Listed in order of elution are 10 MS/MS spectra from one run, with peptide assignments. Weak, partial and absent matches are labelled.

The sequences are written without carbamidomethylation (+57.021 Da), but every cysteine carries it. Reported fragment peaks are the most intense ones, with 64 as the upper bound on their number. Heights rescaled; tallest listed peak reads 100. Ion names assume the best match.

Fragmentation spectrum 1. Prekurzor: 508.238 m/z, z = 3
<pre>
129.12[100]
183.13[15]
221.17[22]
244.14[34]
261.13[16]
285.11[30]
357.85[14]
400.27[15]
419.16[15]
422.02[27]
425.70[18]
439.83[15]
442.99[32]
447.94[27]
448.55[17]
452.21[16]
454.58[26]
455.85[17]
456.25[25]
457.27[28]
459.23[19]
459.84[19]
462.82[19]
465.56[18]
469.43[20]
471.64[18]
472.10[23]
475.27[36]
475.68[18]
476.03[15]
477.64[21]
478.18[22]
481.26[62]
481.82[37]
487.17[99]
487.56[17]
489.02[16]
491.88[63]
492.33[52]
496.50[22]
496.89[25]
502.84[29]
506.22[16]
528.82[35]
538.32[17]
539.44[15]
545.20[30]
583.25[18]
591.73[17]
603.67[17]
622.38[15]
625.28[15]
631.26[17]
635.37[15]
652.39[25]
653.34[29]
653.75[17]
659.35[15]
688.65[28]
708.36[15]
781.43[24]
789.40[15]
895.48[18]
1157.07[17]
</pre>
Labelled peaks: {"y2 +NK": 261.13, "y4 +YN": 538.32, "y5 +N": 652.39, "y6 +E": 781.43, "y7++ +L": 447.94, "y11++": 688.65, "b2 +M[+15.9949]H": 285.11, "y1-H2O": 129.12, "y5-NH3": 635.37}
Sequence: M[+15.9949]HSEKLENYNNK, 90%
Calculated monoisotopic mass: 1521.6882 Da | Matched intensity: 18% | Source protein: Carboxyl transferase (Nmar_0272, A9A340) | Precursor neutral mass: 1521.692 Da

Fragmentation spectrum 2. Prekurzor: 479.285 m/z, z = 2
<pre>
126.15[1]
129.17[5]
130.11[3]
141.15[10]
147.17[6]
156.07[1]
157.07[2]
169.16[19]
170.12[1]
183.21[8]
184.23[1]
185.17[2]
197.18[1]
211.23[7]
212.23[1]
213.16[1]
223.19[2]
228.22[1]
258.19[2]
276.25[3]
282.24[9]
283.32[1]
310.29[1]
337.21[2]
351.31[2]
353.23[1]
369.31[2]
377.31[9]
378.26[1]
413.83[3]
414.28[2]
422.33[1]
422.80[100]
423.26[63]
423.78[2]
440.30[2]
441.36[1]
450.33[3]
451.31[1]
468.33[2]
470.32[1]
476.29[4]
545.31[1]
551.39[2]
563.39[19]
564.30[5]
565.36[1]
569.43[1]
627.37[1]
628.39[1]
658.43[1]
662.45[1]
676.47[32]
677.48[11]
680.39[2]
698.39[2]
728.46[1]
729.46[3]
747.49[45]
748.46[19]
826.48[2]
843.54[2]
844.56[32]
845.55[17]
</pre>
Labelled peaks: {"y1 +K": 147.17, "y2 +E": 276.25, "y3 +T": 377.31, "y4 +V": 476.29, "y5 +S": 563.39, "y6 +L": 676.47, "y7 +A": 747.49, "y8 +P": 844.56, "y8++": 422.80, "b2 +IP": 211.23, "b3 +A": 282.24, "y1-H2O": 129.17, "y2-H2O": 258.19, "y7-H2O": 729.46, "y8-H2O": 826.48, "y8-H2O++": 413.83, "a2": 183.21, "y3 13C": 378.26, "y5 13C": 564.30, "y6 13C": 677.48, "y7 13C": 748.46, "y8 13C": 845.55}
Sequence: IPALSVTEK, 99%
Calculated monoisotopic mass: 956.5542 Da | Matched intensity: 69% | Source protein: A-type ATP synthase subunit D (atpD, A9A2Q8) | Precursor neutral mass: 956.555 Da

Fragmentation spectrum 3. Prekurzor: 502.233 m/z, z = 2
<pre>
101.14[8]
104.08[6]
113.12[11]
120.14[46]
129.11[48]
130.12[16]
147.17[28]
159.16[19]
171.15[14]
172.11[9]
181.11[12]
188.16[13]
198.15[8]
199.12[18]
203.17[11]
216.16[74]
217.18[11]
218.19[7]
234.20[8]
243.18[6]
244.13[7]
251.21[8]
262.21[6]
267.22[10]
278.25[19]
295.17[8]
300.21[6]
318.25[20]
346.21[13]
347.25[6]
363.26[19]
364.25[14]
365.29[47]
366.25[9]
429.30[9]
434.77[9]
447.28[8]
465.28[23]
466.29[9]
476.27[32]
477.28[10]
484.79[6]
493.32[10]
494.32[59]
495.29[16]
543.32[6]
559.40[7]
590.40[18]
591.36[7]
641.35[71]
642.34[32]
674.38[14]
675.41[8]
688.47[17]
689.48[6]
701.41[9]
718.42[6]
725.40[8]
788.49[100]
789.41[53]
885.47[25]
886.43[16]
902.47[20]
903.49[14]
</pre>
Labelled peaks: {"y1 +K": 147.17, "y2 +M": 278.25, "y3 +S": 365.29, "y4 +E": 494.32, "y5 +F": 641.35, "y6 +F": 788.49, "y7 +N": 902.47, "b2 +TN": 216.16, "b3 +F": 363.26, "y1-H2O": 129.11, "y7-NH3": 885.47, "b2-H2O": 198.15, "b2-NH3": 199.12, "b3-NH3": 346.21, "a2": 188.16, "Imm-M": 104.08, "Imm-F": 120.14, "y3 13C": 366.25, "y4 13C": 495.29, "y5 13C": 642.34, "y6 13C": 789.41, "y7-NH3 13C": 886.43, "y7 13C": 903.49}
Sequence: TNFFESMK, 99%
Calculated monoisotopic mass: 1002.4481 Da | Matched intensity: 63% | Source protein: Short-chain dehydrogenase/reductase SDR (Nmar_1321, A9A2H8) | Precursor neutral mass: 1002.451 Da

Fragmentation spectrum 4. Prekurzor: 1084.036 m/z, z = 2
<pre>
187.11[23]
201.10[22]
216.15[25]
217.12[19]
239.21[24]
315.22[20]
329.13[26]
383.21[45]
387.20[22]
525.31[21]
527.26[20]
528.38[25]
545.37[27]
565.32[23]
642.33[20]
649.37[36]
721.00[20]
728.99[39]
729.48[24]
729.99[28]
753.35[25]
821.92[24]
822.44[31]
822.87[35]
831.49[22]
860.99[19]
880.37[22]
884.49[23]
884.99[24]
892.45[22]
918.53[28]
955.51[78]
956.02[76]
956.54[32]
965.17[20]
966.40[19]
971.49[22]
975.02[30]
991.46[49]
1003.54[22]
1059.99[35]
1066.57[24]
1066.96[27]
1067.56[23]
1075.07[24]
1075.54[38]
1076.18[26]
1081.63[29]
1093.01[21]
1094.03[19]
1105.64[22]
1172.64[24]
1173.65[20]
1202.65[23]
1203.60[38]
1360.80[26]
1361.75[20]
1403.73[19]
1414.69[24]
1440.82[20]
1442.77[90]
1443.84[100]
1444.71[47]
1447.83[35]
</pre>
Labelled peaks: {"y4": 545.37, "y7 +GQT": 831.49, "y9 +HI": 1081.63, "y12 +AFD": 1414.69, "y14++ +DL": 821.92, "y17++ +PGI": 955.51, "y18++ +A": 991.46, "b2 +GE": 187.11, "b6": 525.31, "b8 +DL": 753.35, "b10 +AF": 971.49, "y4-H2O": 527.26, "precursor-H2O++": 1075.07}
Sequence: GEAPGIDLAFDHIGQTHFNK, 90%
Calculated monoisotopic mass: 2166.0494 Da | Matched intensity: 20% | Source protein: Alcohol dehydrogenase zinc-binding domain protein (Nmar_1622, A9A640) | Precursor neutral mass: 2166.057 Da

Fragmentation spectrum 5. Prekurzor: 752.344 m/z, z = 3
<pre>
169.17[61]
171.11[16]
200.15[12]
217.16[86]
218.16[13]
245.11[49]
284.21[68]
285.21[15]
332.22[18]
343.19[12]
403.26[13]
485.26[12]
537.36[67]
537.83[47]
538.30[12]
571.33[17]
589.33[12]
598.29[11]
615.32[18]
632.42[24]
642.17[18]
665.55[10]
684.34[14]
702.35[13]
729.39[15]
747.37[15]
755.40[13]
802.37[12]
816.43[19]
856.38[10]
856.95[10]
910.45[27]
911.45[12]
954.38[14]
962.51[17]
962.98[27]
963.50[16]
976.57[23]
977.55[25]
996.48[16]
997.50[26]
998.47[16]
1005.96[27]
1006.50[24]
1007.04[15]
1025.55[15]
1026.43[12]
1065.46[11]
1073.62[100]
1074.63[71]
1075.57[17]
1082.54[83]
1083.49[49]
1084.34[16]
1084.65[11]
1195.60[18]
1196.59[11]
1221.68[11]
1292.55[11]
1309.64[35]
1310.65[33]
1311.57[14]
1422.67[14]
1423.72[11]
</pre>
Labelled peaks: {"y2 +HK": 284.21, "y4 +SN": 485.26, "y5 +F": 632.42, "y6 +D": 747.37, "y7 +Y": 910.45, "y8 +D": 1025.55, "y9 +G": 1082.54, "y10 +I": 1195.60, "y10++": 598.29, "y11 +N": 1309.64, "y12 +I": 1422.67, "y15++ +GTM": 856.38, "y15+++": 571.33, "y17++ +PD": 962.51, "y17+++": 642.17, "y18++ +S": 1005.96, "b2 +IM": 245.11, "b3 +S": 332.22, "b7": 702.35, "y5-NH3": 615.32, "y6-H2O": 729.39, "y9-NH3": 1065.46, "y10-H2O++": 589.33, "y11-NH3": 1292.55, "b7-H2O": 684.34, "b18-H2O++": 977.55, "a2": 217.16, "y7 13C": 911.45, "y8 13C": 1026.43, "y9 13C": 1083.49, "y10 13C": 1196.59, "y11 13C": 1310.65, "y12 13C": 1423.72}
Sequence: IMSPDGTMINIGDYDFSNHK, 99%
Calculated monoisotopic mass: 2254.0035 Da | Matched intensity: 52% | Source protein: Threonine--tRNA ligase (thrS, A9A2B1) | Precursor neutral mass: 2254.010 Da

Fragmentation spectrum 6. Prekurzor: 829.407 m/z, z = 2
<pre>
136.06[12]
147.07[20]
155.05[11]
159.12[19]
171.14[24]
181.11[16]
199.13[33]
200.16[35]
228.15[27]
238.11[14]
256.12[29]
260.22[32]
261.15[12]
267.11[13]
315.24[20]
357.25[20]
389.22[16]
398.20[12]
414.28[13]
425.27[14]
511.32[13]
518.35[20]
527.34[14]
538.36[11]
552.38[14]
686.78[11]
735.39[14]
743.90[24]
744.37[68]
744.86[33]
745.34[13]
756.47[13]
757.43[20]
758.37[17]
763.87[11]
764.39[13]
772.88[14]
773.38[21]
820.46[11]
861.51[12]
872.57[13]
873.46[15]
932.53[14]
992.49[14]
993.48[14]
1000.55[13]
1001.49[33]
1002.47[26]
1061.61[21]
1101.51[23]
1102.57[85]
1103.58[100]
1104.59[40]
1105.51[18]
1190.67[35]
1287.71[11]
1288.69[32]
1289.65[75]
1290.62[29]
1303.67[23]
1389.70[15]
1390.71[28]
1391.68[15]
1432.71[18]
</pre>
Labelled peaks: {"y1 +K": 147.07, "y13++": 744.37, "b2 +AV": 171.14, "b5 +YAL": 518.35, "b10-H2O": 1001.49, "precursor-H2O++": 820.46, "Imm-Y": 136.06, "b10-H2O 13C": 1002.47}
Sequence: AVYALAEEATEAYEK, 60%
Precursor neutral mass: 1656.799 Da

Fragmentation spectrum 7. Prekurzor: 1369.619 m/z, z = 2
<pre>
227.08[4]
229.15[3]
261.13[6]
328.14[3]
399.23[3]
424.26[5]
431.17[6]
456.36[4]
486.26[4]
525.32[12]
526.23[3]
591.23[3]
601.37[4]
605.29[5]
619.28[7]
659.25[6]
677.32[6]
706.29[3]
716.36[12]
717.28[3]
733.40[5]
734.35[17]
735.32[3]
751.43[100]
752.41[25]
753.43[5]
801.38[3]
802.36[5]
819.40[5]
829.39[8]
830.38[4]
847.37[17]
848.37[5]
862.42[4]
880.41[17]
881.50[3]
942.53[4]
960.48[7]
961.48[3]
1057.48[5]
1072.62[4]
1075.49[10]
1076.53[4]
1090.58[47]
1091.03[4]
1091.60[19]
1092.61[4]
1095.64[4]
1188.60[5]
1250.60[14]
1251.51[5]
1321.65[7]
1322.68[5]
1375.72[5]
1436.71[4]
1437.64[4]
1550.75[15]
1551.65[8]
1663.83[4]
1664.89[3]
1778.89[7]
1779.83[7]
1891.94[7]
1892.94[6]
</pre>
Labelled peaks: {"y2 +NK": 261.13, "y3 +Y": 424.26, "y4 +T": 525.32, "y6 +PE": 751.43, "y7 +E": 880.41, "y9 +PL": 1090.58, "y10 +C": 1250.60, "y11 +A": 1321.65, "y12 +D": 1436.71, "y13 +N": 1550.75, "y14 +I": 1663.83, "y15 +D": 1778.89, "y16 +L": 1891.94, "b2 +LD": 229.15, "b4 +SD": 431.17, "b6 +MD": 677.32, "b7 +G": 734.35, "b8 +I": 847.37, "b9 +L": 960.48, "b10 +D": 1075.49, "b11 +I": 1188.60, "y6-H2O": 733.40, "y7-H2O": 862.42, "y9-H2O": 1072.62, "b6-H2O": 659.25, "b7-H2O": 716.36, "b8-H2O": 829.39, "b9-H2O": 942.53, "b10-H2O": 1057.48, "a7": 706.29, "a8": 819.40, "y4 13C": 526.23, "b7 13C": 735.32, "y6 13C": 752.41, "b8 13C": 848.37, "y7 13C": 881.50, "b9 13C": 961.48, "b10 13C": 1076.53, "y10 13C": 1251.51, "y11 13C": 1322.68, "y12 13C": 1437.64, "y13 13C": 1551.65, "y14 13C": 1664.89, "y15 13C": 1779.83, "y16 13C": 1892.94}
Sequence: LDSDMDGILDINDACPLEPETYNK, 99%
Calculated monoisotopic mass: 2737.2099 Da | Matched intensity: 83% | Source protein: Thrombospondin type 3 repeat (Nmar_1527, A9A4W9) | Precursor neutral mass: 2737.223 Da

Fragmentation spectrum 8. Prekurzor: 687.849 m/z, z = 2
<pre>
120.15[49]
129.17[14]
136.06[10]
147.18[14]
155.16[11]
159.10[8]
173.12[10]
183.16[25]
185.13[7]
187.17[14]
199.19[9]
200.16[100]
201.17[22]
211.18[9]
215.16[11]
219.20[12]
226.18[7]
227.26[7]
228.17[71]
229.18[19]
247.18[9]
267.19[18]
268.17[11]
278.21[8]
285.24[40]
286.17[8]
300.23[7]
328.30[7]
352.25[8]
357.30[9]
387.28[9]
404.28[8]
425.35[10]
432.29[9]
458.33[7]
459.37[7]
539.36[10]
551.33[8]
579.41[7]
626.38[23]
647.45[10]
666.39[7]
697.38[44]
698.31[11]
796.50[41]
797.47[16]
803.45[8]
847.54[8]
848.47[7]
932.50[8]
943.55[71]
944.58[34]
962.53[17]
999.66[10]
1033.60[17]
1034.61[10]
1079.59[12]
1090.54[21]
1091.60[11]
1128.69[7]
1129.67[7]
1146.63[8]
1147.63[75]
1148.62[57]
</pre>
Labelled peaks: {"y1 +K": 147.18, "y2 +M": 278.21, "y3 +F": 425.35, "y4 +N": 539.36, "y5 +S": 626.38, "y6 +A": 697.38, "y7 +V": 796.50, "y8 +F": 943.55, "y9 +F": 1090.54, "y10 +G": 1147.63, "b2 +NL": 228.17, "b3 +G": 285.24, "b4 +F": 432.29, "b5 +F": 579.41, "y1-H2O": 129.17, "y10-H2O": 1129.67, "b2-NH3": 211.18, "b3-H2O": 267.19, "b9-H2O": 932.50, "b10-H2O": 1079.59, "a2": 200.16, "a4": 404.28, "a5": 551.33, "Imm-F": 120.15, "y6 13C": 698.31, "y7 13C": 797.47, "y8 13C": 944.58, "y9 13C": 1091.60, "y10 13C": 1148.62}
Sequence: NLGFFVASNFMK, 99%
Calculated monoisotopic mass: 1373.6802 Da | Matched intensity: 69% | Source protein: Pyruvate carboxyltransferase (Nmar_0140, A9A1R9) | Precursor neutral mass: 1373.683 Da

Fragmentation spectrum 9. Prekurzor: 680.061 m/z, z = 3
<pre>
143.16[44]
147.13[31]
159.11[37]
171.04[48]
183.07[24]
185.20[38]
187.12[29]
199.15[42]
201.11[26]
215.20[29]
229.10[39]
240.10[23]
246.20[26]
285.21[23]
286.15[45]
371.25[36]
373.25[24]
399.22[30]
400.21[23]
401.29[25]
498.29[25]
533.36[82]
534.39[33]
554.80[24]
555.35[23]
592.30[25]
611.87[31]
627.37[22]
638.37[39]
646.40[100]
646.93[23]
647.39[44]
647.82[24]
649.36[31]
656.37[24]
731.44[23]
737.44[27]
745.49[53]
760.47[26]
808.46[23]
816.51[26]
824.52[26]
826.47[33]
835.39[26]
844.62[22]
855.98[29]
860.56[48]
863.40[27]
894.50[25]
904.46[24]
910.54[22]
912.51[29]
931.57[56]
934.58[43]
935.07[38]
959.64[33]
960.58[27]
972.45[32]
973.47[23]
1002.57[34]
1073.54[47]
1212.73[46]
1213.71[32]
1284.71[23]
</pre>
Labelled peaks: {"y1 +K": 147.13, "y2 +V": 246.20, "y5 +GMV": 533.36, "y6 +L": 646.40, "y7 +V": 745.49, "y7++": 373.25, "y8 +A": 816.51, "y9 +D": 931.57, "y10 +A": 1002.57, "y12 +PL": 1212.73, "y18++": 934.58, "b2 +VA": 171.04, "b3 +D": 286.15, "b4 +L": 399.22, "b5 +V": 498.29, "b6 +E": 627.37, "b8 +KA": 826.47, "b11++ +PLA": 554.80, "b12++ +D": 611.87, "b7-H2O": 737.44, "b8-H2O": 808.46, "b13-H2O++": 638.37, "a2": 143.16, "y5 13C": 534.39, "y12 13C": 1213.71}
Sequence: VADLVEKAPLADAVLGMVVK, 99%
Calculated monoisotopic mass: 2037.1544 Da | Matched intensity: 46% | Source protein: Elongation factor 2 (fusA, A9A4F5) | Precursor neutral mass: 2037.161 Da

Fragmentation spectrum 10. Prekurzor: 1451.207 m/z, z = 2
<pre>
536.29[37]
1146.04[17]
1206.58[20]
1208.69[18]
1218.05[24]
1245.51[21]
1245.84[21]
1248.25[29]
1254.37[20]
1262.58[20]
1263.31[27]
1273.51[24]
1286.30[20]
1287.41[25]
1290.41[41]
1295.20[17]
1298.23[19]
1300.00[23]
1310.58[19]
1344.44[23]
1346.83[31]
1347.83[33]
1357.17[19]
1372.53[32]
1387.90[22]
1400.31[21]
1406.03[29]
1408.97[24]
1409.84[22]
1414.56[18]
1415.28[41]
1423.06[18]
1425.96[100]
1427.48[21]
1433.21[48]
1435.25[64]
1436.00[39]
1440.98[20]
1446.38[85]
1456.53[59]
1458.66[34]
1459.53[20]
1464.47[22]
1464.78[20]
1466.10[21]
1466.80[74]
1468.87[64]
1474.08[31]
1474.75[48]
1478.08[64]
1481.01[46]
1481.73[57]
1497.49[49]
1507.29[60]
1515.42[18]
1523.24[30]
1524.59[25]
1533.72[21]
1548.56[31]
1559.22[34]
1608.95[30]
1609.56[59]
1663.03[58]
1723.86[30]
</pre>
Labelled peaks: {"y4": 536.29, "y22++": 1286.30, "b13-H2O": 1414.56}
Sequence: MQAQLAEVVSNFNQLIDTYAEPEYK, 60%; else GDTIDITPAYSEDLVRISMFGDEVEK as its M+1 isotope, 10%
The evidence is split between these peptides.
Precursor neutral mass: 2900.399 Da

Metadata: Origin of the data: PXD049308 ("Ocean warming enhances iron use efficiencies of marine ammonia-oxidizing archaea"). The sample was prepared from Nitrosopumilus maritimus SCM1. Sample details: strain: SCM1; material: whole cells; medium: trace metal clean medium with 1 mM ammonia. The protein sample was treated with trypsin for digestion. Instrument of acquisition: Orbitrap Fusion. Fragments were measured at unit resolution, so match them within 0.5 m/z.